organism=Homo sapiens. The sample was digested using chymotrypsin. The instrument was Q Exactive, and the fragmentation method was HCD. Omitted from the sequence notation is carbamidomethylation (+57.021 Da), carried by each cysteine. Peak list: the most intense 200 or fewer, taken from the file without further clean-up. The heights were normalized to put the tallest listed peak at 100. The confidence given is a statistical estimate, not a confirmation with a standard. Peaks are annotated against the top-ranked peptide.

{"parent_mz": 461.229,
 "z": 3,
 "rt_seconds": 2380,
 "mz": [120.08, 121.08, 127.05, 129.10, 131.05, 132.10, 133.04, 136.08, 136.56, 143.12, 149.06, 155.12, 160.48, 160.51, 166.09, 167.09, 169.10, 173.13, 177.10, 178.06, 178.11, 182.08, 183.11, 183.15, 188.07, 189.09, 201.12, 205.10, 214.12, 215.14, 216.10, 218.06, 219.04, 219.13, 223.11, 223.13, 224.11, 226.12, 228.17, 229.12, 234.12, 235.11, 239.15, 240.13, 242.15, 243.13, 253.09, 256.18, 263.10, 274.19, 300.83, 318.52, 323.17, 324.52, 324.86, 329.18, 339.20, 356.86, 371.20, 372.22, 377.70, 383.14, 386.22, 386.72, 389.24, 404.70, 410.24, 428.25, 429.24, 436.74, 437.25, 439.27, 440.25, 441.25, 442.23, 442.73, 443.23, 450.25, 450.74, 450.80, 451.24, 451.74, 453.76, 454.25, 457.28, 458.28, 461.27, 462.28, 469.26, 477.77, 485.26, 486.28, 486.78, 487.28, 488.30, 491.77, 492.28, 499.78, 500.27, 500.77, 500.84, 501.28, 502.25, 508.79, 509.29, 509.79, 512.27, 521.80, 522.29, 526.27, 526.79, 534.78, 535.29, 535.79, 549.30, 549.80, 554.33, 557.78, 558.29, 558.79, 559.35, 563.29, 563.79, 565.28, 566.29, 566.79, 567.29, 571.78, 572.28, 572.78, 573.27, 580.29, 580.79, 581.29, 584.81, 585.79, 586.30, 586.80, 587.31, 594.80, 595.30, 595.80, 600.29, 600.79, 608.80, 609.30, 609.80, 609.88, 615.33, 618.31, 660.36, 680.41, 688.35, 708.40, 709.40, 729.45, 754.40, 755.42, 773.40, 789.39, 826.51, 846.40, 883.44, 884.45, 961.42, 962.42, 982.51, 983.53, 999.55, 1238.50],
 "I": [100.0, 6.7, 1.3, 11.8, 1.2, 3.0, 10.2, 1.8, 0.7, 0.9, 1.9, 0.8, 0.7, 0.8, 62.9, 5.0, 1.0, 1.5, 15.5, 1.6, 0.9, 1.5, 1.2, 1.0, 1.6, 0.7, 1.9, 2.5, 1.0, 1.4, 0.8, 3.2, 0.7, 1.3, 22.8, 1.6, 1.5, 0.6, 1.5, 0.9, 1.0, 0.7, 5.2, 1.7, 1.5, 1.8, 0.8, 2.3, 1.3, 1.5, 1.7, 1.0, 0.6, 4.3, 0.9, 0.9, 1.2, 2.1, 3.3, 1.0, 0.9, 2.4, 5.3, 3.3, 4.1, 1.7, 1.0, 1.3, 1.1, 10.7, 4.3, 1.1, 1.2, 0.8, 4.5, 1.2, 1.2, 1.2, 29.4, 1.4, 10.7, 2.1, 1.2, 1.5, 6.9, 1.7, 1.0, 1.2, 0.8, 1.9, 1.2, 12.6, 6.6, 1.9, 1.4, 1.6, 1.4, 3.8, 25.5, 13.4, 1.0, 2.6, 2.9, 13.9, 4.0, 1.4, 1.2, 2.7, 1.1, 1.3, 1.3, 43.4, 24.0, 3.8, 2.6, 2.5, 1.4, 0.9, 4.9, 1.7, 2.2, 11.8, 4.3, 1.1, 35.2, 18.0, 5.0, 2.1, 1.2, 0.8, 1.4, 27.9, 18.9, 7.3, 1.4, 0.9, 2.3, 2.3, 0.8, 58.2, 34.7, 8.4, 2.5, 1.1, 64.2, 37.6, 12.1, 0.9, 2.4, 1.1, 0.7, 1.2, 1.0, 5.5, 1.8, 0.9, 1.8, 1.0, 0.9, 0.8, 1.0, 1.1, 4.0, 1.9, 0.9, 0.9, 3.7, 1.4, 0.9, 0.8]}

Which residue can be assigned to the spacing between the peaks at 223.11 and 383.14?
The residue mass of cysteine (C) with carbamidomethylation is 160.03, which matches the gap of 160.03.

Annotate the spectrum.
- 166.09: y(1) +F
- 223.11: y(2) +G
- 383.14: y(3) +C
- 256.18: b(2) +VR
- 371.20: b(3) +D
- 502.25: b(4) +M
- 615.33: b(5) +I
- 386.22: b(6) 2+ +R
- 450.74: b(7) 2+ +E
- 999.55: b(8) +V
- 500.27: b(8) 2+
- 580.29: b(9) 2+ +C
- 608.80: b(10) 2+ +G
- 205.10: y(2)-H2O
- 239.15: b(2)-NH3
- 120.08: b(2)-NH3 2+
- 177.10: b(3)-H2O 2+
- 754.40: b(6)-NH3
- 377.70: b(6)-NH3 2+
- 883.44: b(7)-NH3
- 442.23: b(7)-NH3 2+
- 982.51: b(8)-NH3
- 491.77: b(8)-NH3 2+
- 571.78: b(9)-NH3 2+
- 600.29: b(10)-NH3 2+
- 201.12: int(EV-CO)
- 218.06: int(CG)
- 229.12: int(EV)
- 133.04: immonium C(cam)
- 167.09: y(1) isotope
- 224.11: y(2) isotope
- 386.72: b(6) 2+ isotope
- 442.73: b(7)-NH3 2+ isotope
- 443.23: b(7)-NH3 2+ 2nd isotope
- 451.24: b(7) 2+ isotope
- 451.74: b(7) 2+ 2nd isotope
- 500.77: b(8) 2+ isotope
- 501.28: b(8) 2+ 2nd isotope
- 572.28: b(9)-NH3 2+ isotope
- 572.78: b(9)-NH3 2+ 2nd isotope
- 580.79: b(9) 2+ isotope
- 581.29: b(9) 2+ 2nd isotope
- 600.79: b(10)-NH3 2+ isotope
- 609.30: b(10) 2+ isotope
- 609.80: b(10) 2+ 2nd isotope
- 884.45: b(7)-NH3 isotope

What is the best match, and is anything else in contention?
VRDMIREVCGF 99%

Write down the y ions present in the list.
y1, y2 and y3.